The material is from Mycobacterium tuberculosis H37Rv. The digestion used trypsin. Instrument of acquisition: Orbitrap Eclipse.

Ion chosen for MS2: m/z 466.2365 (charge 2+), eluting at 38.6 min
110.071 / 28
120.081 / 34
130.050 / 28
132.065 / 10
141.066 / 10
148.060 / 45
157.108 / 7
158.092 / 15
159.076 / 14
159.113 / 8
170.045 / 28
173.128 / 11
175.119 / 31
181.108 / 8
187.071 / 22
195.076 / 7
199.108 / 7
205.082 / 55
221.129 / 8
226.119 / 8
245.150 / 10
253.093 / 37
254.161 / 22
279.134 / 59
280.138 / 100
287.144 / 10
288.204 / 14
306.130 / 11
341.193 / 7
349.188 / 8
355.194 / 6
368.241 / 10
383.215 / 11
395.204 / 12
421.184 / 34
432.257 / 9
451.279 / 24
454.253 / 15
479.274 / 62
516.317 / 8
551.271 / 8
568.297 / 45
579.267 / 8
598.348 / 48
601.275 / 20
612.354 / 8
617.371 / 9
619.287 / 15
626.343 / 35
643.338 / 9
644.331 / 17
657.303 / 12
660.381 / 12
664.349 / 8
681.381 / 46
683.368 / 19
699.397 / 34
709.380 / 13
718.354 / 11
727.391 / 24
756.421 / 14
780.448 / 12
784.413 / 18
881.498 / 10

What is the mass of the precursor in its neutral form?
930.458 Da. Working: subtract the proton mass 1.00728 from the m/z, then multiply by 2.

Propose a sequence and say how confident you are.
{"RPPQFTGE": 0.99}

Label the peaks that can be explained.
y1 (148.060) | y2 (205.082) | y3 (306.130) | b2 (254.161) | b4 (479.274) | b5 (626.343) | b6 (727.391) | b7 (784.413) | y1-H2O (130.050) | y2-H2O (187.071) | b6-H2O (709.380) | b6-H2O^2 (355.194) | a4 (451.279) | a5 (598.348) | a6 (699.397) | a7 (756.421) | Imm-F (120.081)
Probable second peptide in the scan: HDPAPTVLNAHAR/3 at m/z 466.91, with y1 (175.119) | b2 (253.093) | y3 (383.215) | b4 (421.184) | y4 (454.253) | y5 (568.297) | b6 (619.287) | y6 (681.381) | b7 (718.354) | y7 (780.448) | y8 (881.498)